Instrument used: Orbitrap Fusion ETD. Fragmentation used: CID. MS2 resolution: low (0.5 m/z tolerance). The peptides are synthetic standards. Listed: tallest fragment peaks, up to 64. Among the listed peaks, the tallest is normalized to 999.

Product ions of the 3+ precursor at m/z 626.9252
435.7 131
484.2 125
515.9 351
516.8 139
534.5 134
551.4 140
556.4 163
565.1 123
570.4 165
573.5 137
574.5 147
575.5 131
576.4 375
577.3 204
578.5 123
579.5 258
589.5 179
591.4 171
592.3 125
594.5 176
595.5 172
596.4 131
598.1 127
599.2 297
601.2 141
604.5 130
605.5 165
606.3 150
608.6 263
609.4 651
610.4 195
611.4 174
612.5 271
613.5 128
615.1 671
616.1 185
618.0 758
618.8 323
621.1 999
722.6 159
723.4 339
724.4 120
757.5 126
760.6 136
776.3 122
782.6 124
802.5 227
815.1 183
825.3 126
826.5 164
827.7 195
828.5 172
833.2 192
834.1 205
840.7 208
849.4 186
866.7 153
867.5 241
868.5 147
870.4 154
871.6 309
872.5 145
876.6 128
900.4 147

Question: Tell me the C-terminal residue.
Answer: K, lysine.

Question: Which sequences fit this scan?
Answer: HSVC(cam)YSDC(cam)FFYHEK
Assignment confidence: 99%
Not ruled out: nothing close

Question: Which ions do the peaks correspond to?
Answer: b4 (484.2), y7++ (515.9), y8++ (573.5), y4 (576.4), parent-H2O+++ (621.1), y5 (723.4), y5 M+1 (724.4), b12++ (802.5), b7 (849.4), y6 (870.4), y13++ (871.6)

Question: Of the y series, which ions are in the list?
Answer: y4, y5, y6, y7, y8 and y13.